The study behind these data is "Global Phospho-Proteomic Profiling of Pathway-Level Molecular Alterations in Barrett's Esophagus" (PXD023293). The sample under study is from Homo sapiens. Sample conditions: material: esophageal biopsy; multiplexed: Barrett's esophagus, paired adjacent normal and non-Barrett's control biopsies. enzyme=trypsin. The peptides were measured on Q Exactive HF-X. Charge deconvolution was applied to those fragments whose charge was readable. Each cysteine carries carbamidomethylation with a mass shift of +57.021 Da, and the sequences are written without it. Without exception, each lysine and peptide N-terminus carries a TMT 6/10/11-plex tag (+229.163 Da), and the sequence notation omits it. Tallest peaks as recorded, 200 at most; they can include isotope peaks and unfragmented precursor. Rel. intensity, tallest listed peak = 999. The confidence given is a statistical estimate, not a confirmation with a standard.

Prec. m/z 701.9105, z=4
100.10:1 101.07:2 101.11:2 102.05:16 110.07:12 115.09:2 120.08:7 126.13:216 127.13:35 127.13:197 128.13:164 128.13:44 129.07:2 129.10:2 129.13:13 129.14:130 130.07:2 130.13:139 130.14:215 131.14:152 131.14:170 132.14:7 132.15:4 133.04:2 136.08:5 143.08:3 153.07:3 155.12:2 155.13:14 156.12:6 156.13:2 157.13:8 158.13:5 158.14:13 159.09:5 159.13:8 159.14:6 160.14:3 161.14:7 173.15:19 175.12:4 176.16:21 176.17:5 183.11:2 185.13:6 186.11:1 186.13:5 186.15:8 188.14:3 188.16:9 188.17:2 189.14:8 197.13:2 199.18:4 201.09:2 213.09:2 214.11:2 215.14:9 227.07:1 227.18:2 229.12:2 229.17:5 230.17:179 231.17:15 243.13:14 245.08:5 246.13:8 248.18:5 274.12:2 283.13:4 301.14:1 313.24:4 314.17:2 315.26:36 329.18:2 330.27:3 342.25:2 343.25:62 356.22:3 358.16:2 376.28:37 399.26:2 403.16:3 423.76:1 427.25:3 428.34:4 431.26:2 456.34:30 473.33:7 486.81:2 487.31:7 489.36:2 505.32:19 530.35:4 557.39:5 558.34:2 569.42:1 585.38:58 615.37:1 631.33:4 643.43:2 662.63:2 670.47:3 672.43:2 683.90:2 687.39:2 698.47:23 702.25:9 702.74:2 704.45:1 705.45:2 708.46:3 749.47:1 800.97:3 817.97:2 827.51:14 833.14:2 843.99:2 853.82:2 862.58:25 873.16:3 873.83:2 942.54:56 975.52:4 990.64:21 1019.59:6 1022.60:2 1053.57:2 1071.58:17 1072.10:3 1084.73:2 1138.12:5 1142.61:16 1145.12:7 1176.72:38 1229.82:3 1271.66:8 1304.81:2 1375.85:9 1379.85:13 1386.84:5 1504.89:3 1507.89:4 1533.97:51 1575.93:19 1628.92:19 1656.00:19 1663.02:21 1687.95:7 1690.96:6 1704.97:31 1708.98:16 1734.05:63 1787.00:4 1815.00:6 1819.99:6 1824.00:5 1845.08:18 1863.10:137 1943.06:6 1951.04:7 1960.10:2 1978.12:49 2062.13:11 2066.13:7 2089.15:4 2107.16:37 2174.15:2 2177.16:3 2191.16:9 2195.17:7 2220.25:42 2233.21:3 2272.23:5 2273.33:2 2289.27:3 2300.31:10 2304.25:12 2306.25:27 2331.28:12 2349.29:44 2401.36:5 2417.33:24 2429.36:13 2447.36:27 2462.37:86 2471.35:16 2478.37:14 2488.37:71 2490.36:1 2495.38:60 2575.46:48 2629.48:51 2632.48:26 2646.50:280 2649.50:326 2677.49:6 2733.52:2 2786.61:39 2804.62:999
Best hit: IIEIEDEAEKWQKEK
Conf.: secure, 99%
Other contenders: n/a
Modifications: only the fixed ones | Share of listed intensity explained: 70% | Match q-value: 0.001 | Measured neutral mass: 2803.613 Da
Labelled peaks: 376.28 [y1]; 505.32 [y2]; 862.58 [y3]; 990.64 [y4]; 1176.72 [y5]; 1533.97 [y6]; 1663.02 [y7]; 1734.05 [y8]; 1863.10 [y9]; 1978.12 [y10]; 2107.16 [y11]; 2220.25 [y12]; 2349.29 [y13]; 2462.37 [y14]; 343.25 [b1]; 456.34 [b2]; 585.38 [b3]; 698.47 [b4]; 827.51 [b5]; 942.54 [b6]; 1071.58 [b7]; 1142.61 [b8]; 1271.66 [b9]; 1628.92 [b10]; 1815.00 [b11]; 1943.06 [b12]; 2300.31 [b13]; 2429.36 [b14]; 487.31 [y2-H2O]; 486.81 [y4-H2O++]; 1845.08 [y9-H2O]; 1960.10 [y10-H2O]; 2089.15 [y11-H2O]; 2331.28 [y13-H2O]; 1053.57 [b7-H2O]; 315.26 [a1]; 428.34 [a2]; 557.39 [a3]; 670.47 [a4]; 1787.00 [a11]; 2401.36 [a14]; 2804.62 [precursor]; 356.22 [int(IEI)]; 358.16 [int(IED)]; 558.34 [int(AEK)]; 615.37 [int(QKE)]; 687.39 [int(EAEK)]; 101.07 [imm. Q]; 102.05 [imm. E]; 159.09 [imm. W]; 230.17 [cleaved tag]; 126.13 [tag reporter]; 127.13 [tag reporter]; 127.13 [tag reporter]; 128.13 [tag reporter]; 128.13 [tag reporter]; 129.13 [tag reporter]; 129.14 [tag reporter]; 130.13 [tag reporter]; 130.14 [tag reporter]; 131.14 [tag reporter]; 131.14 [tag reporter]; 132.14 [tag reporter 13C]; 132.15 [tag reporter 13C]; 231.17 [cleaved tag 13C]